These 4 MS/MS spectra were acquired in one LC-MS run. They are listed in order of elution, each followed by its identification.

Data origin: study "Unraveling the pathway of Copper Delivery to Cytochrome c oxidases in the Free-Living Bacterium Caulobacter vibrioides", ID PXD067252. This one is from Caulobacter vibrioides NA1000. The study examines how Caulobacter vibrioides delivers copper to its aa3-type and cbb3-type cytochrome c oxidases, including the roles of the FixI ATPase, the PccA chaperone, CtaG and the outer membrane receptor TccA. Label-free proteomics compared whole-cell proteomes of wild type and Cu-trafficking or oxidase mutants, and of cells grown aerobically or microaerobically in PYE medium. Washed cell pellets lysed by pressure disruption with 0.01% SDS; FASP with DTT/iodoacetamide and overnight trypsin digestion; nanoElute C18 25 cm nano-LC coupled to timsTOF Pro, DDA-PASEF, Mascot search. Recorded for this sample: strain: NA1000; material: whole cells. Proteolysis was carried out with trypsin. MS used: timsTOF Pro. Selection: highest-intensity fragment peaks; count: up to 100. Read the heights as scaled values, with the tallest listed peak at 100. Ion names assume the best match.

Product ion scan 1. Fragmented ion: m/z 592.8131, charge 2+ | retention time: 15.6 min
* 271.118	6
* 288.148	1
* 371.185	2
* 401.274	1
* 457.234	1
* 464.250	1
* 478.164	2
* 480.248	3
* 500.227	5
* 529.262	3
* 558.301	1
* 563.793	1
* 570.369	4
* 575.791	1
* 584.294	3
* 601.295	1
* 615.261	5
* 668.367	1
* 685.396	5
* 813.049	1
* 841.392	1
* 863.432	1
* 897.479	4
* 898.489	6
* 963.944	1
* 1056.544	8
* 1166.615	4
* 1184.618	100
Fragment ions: 570.369 y5+ | 685.396 y6+ +D | 897.479 y8+ +PD | 288.148 b2+ +MR | 500.227 b4+ +PD | 615.261 b5+ +D | 668.367 y6-NH3+ | 271.118 b2-NH3+ | 584.294 precursor-NH3++ | 1184.618 precursor+
Leading candidate: MRPDDVARPK
Probability: 90%
Mass error: -1.3 ppm | Residues the ladder does not order: M1-R2, P3-D4, V6-K10

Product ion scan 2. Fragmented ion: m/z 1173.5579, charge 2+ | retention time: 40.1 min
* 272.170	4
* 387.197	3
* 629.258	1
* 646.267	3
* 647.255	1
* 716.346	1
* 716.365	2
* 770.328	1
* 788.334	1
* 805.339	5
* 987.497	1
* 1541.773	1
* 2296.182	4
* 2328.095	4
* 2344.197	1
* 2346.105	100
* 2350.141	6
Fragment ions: 272.170 y2+ +PR | 387.197 y3+ +D | 716.365 y6+ +ETV | 987.497 y9+ +SAI | 1541.773 y15+ | 647.255 b5+ | 805.339 b7+ +AS | 629.258 b5-H2O+ | 2346.105 precursor+
Leading candidate: WTETEASPLSAGESAIETVDPR
Probability: 90%
Mass error: -0.4 ppm | Residues the ladder does not order: W1-E5, A6-S7, P8-E13, S14-I16, E17-V19, P21-R22

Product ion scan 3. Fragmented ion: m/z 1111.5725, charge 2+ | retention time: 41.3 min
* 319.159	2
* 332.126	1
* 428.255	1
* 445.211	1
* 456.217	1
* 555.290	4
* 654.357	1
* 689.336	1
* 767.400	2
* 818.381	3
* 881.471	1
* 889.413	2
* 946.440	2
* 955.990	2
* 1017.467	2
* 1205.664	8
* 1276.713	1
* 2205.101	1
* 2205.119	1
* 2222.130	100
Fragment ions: 319.159 y3+ +GDK | 456.217 y4+ +H | 555.290 y5+ +V | 654.357 y6+ +V | 881.471 y8+ +LN | 1205.664 y12+ | 1276.713 y13+ +A | 767.400 y16++ +EAG | 689.336 b6+ | 818.381 b7+ +E | 889.413 b8+ +A | 946.440 b9+ +G | 1017.467 b10+ +A | 2222.130 precursor+ | 332.126 internal MEA | 445.211 internal AELM
Leading candidate: LAELMMEAGAPAGVLNVVHGDK
Probability: 90%
Mass error: +3.1 ppm | Residues the ladder does not order: L1-M6, P11-V14, L15-N16, G20-K22

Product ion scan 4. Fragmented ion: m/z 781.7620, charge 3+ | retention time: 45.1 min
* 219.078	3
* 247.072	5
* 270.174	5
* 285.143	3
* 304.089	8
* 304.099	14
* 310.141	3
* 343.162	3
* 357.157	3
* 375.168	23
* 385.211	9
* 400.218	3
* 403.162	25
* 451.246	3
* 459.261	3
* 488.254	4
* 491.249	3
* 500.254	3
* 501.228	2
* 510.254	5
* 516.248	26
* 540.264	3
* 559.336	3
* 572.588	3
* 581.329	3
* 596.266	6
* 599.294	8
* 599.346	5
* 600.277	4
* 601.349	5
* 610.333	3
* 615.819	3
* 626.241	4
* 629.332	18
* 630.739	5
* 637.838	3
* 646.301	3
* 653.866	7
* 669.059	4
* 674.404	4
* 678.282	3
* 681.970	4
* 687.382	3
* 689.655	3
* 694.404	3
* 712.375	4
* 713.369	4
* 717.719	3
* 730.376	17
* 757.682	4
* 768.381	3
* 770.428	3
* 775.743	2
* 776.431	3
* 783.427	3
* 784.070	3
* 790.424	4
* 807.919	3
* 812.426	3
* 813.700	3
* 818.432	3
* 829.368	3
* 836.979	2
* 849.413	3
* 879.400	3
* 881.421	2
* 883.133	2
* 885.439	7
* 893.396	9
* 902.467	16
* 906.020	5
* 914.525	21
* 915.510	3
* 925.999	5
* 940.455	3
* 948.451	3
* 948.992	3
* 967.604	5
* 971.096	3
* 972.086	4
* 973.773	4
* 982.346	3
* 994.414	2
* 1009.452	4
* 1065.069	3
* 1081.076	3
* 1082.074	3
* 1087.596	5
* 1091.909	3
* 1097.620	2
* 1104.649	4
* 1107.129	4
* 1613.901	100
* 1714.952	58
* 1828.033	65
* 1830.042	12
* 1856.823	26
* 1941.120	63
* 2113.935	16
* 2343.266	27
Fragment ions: 967.604 y9+ | 1104.649 y10+ +H | 610.333 y11++ +D | 653.866 y12++ +S | 1613.901 y15+ +PPL | 1714.952 y16+ +T | 1828.033 y17+ +L | 914.525 y17++ | 1941.120 y18+ +I | 247.072 b2+ +MD | 304.099 b3+ +G | 403.162 b4+ +V | 516.248 b5+ +I | 629.332 b6+ +L | 730.376 b7+ +T | 400.218 y3-NH3+ | 601.349 y11-H2O++ | 906.020 y17-NH3++ | 1097.620 y21-H2O++ | 712.375 b7-H2O+ | 219.078 a2+ | 375.168 a4+ | 488.254 a5+ | 2343.266 precursor+ | 385.211 internal DGVI | 510.254 internal PPLSD
Leading candidate: MDGVILTPPLSDHPVVLAALER
Probability: 90%
Mass error: -1.1 ppm | Residues the ladder does not order: M1-D2, P8-L10, P14-R22